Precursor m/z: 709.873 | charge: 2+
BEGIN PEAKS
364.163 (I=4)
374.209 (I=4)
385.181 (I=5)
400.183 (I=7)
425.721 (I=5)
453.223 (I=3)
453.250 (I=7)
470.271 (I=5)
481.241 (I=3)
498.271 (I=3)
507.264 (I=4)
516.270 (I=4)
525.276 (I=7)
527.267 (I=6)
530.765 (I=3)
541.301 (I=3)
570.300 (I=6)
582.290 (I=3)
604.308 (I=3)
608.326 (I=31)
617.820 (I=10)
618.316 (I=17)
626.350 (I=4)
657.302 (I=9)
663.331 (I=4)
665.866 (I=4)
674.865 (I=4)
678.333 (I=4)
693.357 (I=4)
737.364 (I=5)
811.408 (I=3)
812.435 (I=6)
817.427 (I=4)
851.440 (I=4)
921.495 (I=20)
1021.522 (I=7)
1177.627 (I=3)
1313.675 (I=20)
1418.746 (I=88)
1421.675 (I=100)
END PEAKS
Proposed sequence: AIGAGQALEPHAQR, probability 90%
Modified residues: none
Formula: C60H99N21O19
Intensity explained: 43%
Observed mass: 1417.731 Da
Interpreted peaks: 1418.746 -> parent | 608.326 -> y5 | 921.495 -> y8 | 617.820 -> y12^2 | 525.276 -> y9^2 | 470.271 -> a6 | 737.364 -> y6 | 364.163 -> int(EPH) | 374.209 -> y3 | 516.270 -> y9-H2O^2 | 1177.627 -> y11 | 481.241 -> b6-NH3 | 498.271 -> b6

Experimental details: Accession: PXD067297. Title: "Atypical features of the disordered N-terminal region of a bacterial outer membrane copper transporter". The sample was obtained from Caulobacter vibrioides NA1000. The sample: strain: NA1000; medium: PYE. Proteolytic enzyme: trypsin. Analysis was carried out on timsTOF Pro.